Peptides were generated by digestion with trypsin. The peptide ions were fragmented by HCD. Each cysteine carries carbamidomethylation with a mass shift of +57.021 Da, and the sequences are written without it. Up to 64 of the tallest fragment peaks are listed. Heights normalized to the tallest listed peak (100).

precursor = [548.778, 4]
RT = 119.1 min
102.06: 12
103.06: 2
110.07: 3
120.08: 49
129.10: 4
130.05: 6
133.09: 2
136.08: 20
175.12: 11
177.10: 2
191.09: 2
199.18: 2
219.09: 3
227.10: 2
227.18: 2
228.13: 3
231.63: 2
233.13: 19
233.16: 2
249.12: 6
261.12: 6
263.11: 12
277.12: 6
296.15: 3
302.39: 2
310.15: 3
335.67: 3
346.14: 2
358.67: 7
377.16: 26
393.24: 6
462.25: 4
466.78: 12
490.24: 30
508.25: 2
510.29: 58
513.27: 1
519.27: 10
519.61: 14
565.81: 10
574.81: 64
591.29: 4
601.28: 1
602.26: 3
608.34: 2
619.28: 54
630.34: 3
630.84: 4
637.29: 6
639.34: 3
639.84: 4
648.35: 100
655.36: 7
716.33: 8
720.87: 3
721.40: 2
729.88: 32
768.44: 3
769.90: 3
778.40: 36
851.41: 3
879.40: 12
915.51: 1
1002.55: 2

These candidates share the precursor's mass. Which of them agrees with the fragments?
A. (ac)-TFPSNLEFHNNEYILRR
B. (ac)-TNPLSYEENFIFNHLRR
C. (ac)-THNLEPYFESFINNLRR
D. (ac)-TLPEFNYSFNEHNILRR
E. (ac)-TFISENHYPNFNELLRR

C fits best.

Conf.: 99%
Labelled peaks: y1 at 175.12 | y6(2+) at 393.24 | y7(2+) at 466.78 | y8(2+) at 510.29 | y9(2+) at 574.81 | y10(2+) at 648.35 | y11(2+) at 729.88 | y12(2+) at 778.40 | y12(3+) at 519.27 | b4 at 508.25 | b5 at 637.29 | y5-NH3 at 655.36 | y6-NH3 at 768.44 | y8-NH3 at 1002.55 | y9-H2O(2+) at 565.81 | y10-H2O(2+) at 639.34 | y11-H2O(2+) at 720.87 | y12-NH3(2+) at 769.90 | b2-H2O at 263.11 | b3-H2O at 377.16 | b4-H2O at 490.24 | b5-H2O at 619.28 | b5-H2O(2+) at 310.15 | b6-H2O at 716.33 | b6-H2O(2+) at 358.67 | b7-H2O at 879.40 | int EP at 227.10 | int NL at 228.13 | int PY-CO at 233.13 | int FE-CO at 249.12 | int PY at 261.12 | int FE at 277.12 | immonium E at 102.06 | immonium H at 110.07 | immonium F at 120.08 | immonium Y at 136.08 | y12(3+) 13C at 519.61